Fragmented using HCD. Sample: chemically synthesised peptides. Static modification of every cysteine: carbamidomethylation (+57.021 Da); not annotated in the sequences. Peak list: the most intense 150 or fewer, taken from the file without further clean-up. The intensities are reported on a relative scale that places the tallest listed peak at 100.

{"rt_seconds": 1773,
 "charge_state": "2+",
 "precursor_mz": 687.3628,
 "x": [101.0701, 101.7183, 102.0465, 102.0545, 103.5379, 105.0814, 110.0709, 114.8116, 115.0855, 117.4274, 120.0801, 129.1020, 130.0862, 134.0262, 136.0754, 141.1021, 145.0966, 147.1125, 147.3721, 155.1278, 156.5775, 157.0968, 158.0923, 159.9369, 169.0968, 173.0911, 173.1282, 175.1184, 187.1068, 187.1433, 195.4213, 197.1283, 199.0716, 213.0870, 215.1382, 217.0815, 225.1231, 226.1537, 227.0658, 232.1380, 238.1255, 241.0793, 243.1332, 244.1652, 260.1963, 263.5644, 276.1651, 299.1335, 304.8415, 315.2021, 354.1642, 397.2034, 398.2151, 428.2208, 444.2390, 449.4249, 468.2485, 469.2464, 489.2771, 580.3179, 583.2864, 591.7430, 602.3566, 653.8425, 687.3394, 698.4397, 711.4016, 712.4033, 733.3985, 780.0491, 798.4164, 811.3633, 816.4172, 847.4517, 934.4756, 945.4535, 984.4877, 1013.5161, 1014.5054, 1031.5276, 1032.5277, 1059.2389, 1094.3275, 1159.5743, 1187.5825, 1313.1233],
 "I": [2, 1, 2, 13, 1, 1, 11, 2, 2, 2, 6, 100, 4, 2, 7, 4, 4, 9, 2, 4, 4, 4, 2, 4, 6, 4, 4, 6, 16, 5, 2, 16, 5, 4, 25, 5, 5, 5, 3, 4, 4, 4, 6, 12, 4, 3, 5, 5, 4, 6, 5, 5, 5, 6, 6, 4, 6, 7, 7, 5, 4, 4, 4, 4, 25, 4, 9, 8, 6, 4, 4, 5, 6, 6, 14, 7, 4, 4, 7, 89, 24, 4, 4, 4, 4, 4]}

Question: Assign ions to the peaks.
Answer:
y(1)-NH3: 158.0923
y(1): 175.1184
a(2): 187.1068
y(2): 276.1651
internal PSN: 299.1335
a(3): 315.2021
y(4): 489.2771
y(10)²⁺: 580.3179
y(5): 602.3566
y(6): 733.3985
y(7): 847.4517
y(8): 934.4756
y(9)-H2O: 1013.5161
y(9)-NH3: 1014.5054
y(9): 1031.5276
y(9) isotope: 1032.5277

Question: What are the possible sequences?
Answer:
- DVKPSNMLVNTR - 0.99

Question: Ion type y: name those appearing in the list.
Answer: y1, y2, y4, y5, y6, y7, y8, y9 and y10.

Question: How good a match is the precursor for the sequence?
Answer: The calculated value is m/z 687.3639, and the resulting error is -1.6 ppm.